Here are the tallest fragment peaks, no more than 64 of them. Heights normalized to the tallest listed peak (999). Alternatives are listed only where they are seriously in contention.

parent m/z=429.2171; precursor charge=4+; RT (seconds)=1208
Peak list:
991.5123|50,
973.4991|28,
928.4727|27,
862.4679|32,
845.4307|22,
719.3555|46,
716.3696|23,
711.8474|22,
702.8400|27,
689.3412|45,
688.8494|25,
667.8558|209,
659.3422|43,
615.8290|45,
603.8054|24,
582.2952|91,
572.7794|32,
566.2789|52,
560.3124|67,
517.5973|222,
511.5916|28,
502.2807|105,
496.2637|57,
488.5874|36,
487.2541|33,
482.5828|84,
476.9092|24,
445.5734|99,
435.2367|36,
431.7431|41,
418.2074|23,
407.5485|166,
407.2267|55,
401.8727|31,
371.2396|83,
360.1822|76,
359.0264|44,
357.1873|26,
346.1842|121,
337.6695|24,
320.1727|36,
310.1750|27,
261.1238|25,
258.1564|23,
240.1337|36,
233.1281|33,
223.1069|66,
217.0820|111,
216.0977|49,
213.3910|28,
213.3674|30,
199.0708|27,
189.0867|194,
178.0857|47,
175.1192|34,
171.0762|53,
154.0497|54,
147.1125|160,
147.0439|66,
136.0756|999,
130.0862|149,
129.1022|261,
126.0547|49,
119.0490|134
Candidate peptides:
1) YSESQKEAERVPYK (confidence 0.99)
Modifications: none | Chemical formula: C75H116N20O26 | Theoretical neutral mass: 1712.8370 Da | Precursor error: +1.4 ppm | Explained intensity: 62% | Bonds covered: 9 of 13 | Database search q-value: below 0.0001 | Observed mass: 1712.839 Da | Stretches of unproven order: S4-Q5, A8-V11
Matched peaks:
  147.1125 y1
  310.1750 y2
  407.2267 y3
  431.7431 y7++
  991.5123 y8
  496.2637 y8++
  560.3124 y9++
  667.8558 y11++
  445.5734 y11+++
  488.5874 y12+++
  517.5973 y13+++
  702.8400 b12++
  129.1022 y1-H2O
  130.0862 y1-NH3
  487.2541 y8-H2O++
  615.8290 y10-NH3++
  659.3422 y11-NH3++
  223.1069 a2
  189.0867 int. SE-CO
  199.0708 int. SE-H2O
  216.0977 int. SQ
  217.0820 int. SE
  233.1281 int. PY-CO
  261.1238 int. PY
  357.1873 int. AER
  136.0756 Imm-Y

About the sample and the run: The sample was sourced from Maribacter sp. MAR_2009_72. Sample conditions: strain: MAR_2009_72 (DSM 29384); material: cells; medium: HaHa_100V with 0.3 g/L casamino acids; treatment: galactose; dose: 2 g/L; time: harvest at OD600 0.25. Cleaved with trypsin. Acquisition: HCD on Q Exactive HF.